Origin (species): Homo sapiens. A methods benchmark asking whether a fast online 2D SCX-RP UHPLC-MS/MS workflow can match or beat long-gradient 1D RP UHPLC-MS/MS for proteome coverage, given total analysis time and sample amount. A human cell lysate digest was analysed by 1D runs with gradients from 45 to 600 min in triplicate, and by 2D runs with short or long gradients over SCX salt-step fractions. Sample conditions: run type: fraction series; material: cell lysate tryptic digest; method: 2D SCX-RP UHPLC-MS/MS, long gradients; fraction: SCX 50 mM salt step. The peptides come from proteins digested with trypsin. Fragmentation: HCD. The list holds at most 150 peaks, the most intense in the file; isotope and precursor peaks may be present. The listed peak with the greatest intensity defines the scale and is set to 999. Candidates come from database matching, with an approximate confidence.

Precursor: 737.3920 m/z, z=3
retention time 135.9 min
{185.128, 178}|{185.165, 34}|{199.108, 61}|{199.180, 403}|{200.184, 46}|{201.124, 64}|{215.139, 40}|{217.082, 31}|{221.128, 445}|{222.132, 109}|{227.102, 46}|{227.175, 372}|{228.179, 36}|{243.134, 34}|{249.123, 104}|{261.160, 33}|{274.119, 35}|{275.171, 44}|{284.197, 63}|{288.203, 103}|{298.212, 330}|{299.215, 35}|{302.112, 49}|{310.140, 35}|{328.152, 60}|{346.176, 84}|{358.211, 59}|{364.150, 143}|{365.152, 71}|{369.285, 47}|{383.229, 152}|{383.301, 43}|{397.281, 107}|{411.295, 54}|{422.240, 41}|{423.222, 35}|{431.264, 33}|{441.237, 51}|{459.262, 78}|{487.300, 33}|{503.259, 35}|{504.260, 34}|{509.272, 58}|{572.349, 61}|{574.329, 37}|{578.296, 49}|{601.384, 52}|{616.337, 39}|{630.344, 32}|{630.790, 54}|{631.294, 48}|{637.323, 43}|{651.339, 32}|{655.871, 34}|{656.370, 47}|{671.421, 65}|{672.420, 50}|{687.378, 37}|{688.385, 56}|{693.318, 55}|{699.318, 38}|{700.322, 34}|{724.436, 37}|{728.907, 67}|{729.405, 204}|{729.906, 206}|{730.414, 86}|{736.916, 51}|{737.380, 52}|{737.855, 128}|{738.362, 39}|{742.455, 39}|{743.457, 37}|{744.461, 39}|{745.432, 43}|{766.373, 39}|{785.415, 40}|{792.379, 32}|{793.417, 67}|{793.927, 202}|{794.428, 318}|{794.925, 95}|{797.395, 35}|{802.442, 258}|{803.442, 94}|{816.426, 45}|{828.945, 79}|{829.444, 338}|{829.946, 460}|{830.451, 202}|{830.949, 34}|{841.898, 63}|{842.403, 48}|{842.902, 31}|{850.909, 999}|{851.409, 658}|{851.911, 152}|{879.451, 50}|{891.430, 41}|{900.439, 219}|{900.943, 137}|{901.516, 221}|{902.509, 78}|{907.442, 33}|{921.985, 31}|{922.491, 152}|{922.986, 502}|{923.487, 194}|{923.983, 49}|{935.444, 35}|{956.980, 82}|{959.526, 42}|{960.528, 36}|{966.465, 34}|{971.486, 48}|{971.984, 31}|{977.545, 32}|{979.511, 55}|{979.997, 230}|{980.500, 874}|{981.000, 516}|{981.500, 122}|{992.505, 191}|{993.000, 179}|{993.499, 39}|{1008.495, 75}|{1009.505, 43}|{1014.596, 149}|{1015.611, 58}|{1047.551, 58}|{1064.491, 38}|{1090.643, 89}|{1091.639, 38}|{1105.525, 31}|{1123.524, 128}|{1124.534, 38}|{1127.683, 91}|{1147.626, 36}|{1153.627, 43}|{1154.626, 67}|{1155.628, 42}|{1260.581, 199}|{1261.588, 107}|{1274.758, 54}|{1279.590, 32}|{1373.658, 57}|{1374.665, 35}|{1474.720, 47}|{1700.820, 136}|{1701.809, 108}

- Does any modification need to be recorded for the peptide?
  Yes. What should be reported: deamidation on Q14.

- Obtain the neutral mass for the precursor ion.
  Evaluating 3 × (m/z − 1.00728) gives 2209.154 Da.

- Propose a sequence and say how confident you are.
  ILALVPETIHDELQ(deam)QSFQK (prob. 95%)

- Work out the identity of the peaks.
  a2 (199.180), a2 isotope (200.184), b2 (227.175), b2 isotope (228.179), y2 (275.171), int(ALV) (284.197), b3 (298.212), b3 isotope (299.215), int(PET-H2O) (310.140), int(PET) (328.152), a4 (383.301), int(LALV) (397.281), b4 (411.295), y3 (422.240), y4 (509.272), int(PETIH) (578.296), y10^2 (630.790), y10^2 isotope (631.294), y5 (637.323), int(PETIHD) (693.318), y6 (766.373), y14-H2O^2 (841.898), y14-H2O^2 isotope (842.403), y14-H2O^2 2nd isotope (842.902), y14^2 (850.909), y14^2 isotope (851.409), y14^2 2nd isotope (851.911), y7 (879.451), y15-H2O^2 (891.430), y15^2 (900.439), y15^2 isotope (900.943), y16^2 (956.980), y17^2 (992.505), y17^2 isotope (993.000), y17^2 2nd isotope (993.499), y8 (1008.495), y8 isotope (1009.505), y9-H2O (1105.525), y9 (1123.524), y9 isotope (1124.534), y10 (1260.581), y10 isotope (1261.588), y11 (1373.658), y11 isotope (1374.665), y12 (1474.720), y14 (1700.820)